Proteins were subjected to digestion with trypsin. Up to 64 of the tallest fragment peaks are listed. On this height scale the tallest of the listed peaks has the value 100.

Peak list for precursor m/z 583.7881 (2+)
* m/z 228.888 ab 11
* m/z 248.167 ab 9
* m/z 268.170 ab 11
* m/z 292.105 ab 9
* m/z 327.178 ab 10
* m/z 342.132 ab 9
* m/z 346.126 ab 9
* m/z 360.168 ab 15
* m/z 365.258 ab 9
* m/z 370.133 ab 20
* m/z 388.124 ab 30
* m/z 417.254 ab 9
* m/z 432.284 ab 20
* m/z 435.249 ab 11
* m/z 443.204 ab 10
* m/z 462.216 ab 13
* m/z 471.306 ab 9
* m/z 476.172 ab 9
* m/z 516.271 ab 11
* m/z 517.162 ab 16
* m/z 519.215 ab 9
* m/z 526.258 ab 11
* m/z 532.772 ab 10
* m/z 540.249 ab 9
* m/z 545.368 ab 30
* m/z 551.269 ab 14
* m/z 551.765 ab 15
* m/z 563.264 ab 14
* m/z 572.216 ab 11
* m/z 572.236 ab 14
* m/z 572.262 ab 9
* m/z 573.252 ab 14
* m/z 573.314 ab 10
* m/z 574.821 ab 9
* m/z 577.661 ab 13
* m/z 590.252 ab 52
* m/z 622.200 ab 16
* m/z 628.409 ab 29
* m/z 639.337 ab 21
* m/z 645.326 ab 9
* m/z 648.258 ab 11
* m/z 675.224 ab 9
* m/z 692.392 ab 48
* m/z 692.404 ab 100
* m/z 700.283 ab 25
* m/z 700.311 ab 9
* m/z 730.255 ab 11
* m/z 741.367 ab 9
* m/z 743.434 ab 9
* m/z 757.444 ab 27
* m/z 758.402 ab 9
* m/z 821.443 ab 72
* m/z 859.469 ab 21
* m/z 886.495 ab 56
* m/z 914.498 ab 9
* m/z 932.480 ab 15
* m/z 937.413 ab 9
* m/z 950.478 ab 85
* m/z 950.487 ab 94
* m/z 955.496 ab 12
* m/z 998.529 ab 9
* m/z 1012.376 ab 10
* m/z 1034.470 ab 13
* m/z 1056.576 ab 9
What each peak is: 432.284 -> y4, 545.368 -> y5, 692.404 -> y6, 821.443 -> y7, 950.487 -> y8, 346.126 -> b3, 622.200 -> b5, 628.409 -> y6-CH4SO, 757.444 -> y7-CH4SO, 886.495 -> y8-CH4SO, 932.480 -> y8-H2O, 519.215 -> int EEM(+15.99)L
ID: SEEEM(+15.99)LAITK
Match confidence: secure, 99%
Cleavages seen: 5 of 9
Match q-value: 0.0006
Observed mass: 1165.562 Da
Residues the ladder does not order: S1-E2, A7-K10